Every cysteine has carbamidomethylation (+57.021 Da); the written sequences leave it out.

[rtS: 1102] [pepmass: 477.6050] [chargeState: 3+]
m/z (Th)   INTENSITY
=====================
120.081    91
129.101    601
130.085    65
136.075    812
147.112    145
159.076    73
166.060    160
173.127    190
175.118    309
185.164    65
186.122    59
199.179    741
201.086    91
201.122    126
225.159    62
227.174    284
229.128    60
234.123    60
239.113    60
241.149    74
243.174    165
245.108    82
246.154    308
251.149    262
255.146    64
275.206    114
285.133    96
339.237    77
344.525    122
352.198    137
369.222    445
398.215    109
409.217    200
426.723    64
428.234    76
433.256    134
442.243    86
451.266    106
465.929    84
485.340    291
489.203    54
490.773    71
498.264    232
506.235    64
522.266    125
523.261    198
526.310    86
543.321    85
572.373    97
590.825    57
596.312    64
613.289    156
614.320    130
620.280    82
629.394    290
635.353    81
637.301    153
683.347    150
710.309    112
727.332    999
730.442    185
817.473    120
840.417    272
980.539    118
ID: IHTVYSTGSPLKK
Certainty: almost certain
Mods: none; Formula: C65H107N17O19; Monoisotopic mass: 1429.7929 Da; Precursor error: +0.2 ppm; Share of listed intensity explained: 38%; Cleavages seen: 10 of 12; Taxon: Caenorhabditis elegans; Neutral mass: 1429.793 Da
Marked peaks: {"136.075": "imm(Y)", "129.101": "y1-H2O", "485.340": "y4", "629.394": "y6", "251.149": "b2", "730.442": "y7", "243.174": "y4^2", "683.347": "b6-H2O", "147.112": "y1", "352.198": "b3", "433.256": "b4-H2O", "614.320": "b5", "817.473": "y8", "980.539": "y9", "275.206": "y2", "451.266": "b4", "572.373": "y5", "339.237": "PLK internal", "490.773": "y9^2", "130.085": "y1-NH3", "596.312": "b5-H2O", "590.825": "y11^2"}

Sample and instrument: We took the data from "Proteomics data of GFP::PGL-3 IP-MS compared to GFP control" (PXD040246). Species sampled: Caenorhabditis elegans. The sample: material: embryos; treatment: heat stress (26 °C); extract: GFP-Trap immunoprecipitation. Enzyme: trypsin. Which instrument and fragmentation? Orbitrap Exploris 480 and HCD.